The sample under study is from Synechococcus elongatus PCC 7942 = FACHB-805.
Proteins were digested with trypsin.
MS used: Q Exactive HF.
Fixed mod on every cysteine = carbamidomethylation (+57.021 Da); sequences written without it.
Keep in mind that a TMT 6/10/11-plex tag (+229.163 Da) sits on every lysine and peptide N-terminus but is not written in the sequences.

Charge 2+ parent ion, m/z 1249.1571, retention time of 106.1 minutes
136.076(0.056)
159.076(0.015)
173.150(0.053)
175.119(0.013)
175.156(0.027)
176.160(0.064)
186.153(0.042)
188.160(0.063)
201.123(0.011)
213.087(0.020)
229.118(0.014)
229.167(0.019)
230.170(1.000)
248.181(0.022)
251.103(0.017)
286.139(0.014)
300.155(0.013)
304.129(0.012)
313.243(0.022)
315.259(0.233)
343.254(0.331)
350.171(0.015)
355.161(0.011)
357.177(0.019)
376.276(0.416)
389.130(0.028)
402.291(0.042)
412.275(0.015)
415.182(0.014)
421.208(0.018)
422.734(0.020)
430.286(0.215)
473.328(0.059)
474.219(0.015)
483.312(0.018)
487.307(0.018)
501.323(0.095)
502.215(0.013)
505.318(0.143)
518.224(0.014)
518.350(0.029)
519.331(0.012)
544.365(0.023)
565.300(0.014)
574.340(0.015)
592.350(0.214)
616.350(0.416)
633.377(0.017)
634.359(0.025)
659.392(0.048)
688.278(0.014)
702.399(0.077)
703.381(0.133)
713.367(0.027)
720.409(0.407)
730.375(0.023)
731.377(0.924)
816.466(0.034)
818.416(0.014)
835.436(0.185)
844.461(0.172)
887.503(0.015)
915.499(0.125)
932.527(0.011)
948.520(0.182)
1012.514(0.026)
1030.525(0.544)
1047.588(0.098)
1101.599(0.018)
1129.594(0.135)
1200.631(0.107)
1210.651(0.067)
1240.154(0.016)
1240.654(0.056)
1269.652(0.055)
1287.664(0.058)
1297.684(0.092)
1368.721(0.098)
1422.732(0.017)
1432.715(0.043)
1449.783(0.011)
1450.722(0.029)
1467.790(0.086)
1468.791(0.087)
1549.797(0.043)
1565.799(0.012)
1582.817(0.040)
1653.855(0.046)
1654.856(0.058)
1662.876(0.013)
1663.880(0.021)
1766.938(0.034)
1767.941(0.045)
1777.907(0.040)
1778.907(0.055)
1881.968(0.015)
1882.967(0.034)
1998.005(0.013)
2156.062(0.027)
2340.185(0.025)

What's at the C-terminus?
K = lysine.

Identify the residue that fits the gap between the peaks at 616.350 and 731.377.
A gap of 115.027 fits aspartate (D), residue mass 115.027.

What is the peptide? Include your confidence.
LSADDIADVASYVLDQSEK
Estimated probability: 99%
Also possible: -

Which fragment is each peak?
immonium Y (136.076), SA internal (159.076), DI-CO internal (201.123), DI internal (229.118), cleaved tag (230.170), SY internal (251.103), ADV internal (286.139), DIA internal (300.155), a1+ (315.259), b1+ (343.254), SYV internal (350.171), LDQ internal (357.177), y1+ (376.276), SADD internal (389.130), a2+ (402.291), b2-H2O+ (412.275), ADDI internal (415.182), VASY internal (421.208), b2+ (430.286), a3+ (473.328), b3-H2O+ (483.312), y2-H2O+ (487.307), b3+ (501.323), y2+ (505.318), y3-H2O+ (574.340), y3+ (592.350), b4+ (616.350), y4-H2O+ (702.399), y4-NH3+ (703.381), b5-H2O+ (713.367), y4+ (720.409), b5+ (731.377), a6+ (816.466), y5-NH3+ (818.416), y5+ (835.436), b6+ (844.461), a7+ (887.503), b7+ (915.499), y6+ (948.520), b8-H2O+ (1012.514), b8+ (1030.525), y7+ (1047.588), a9+ (1101.599), b9+ (1129.594), b10+ (1200.631), y8+ (1210.651), precursor-H2O++ (1240.154), precursor-NH3++ (1240.654), b11-H2O+ (1269.652), b11+ (1287.664), y9+ (1297.684), y10+ (1368.721), a12+ (1422.732), b12-H2O+ (1432.715), y11-H2O+ (1449.783), b12+ (1450.722), y11+ (1467.790), y11+ isotope (1468.791), b13+ (1549.797), y12-NH3+ (1565.799), y12+ (1582.817), y13+ (1653.855), y13+ isotope (1654.856), b14+ (1662.876), b14+ isotope (1663.880), y14+ (1766.938), y14+ isotope (1767.941), b15+ (1777.907), b15+ isotope (1778.907), y15+ (1881.968), y15+ isotope (1882.967)

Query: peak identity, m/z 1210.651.
m/z 1210.651: y8+, the last 8 residues (YVLDQSEK), charge 1+.

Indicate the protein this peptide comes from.
Cytochrome c6 (petJ, P25935), residues 89 to 107.

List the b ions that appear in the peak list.
b1, b2, b3, b4, b5, b6, b7, b8, b9, b10, b11, b12, b13, b14 and b15.

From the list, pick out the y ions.
y1, y2, y3, y4, y5, y6, y7, y8, y9, y10, y11, y12, y13, y14 and y15.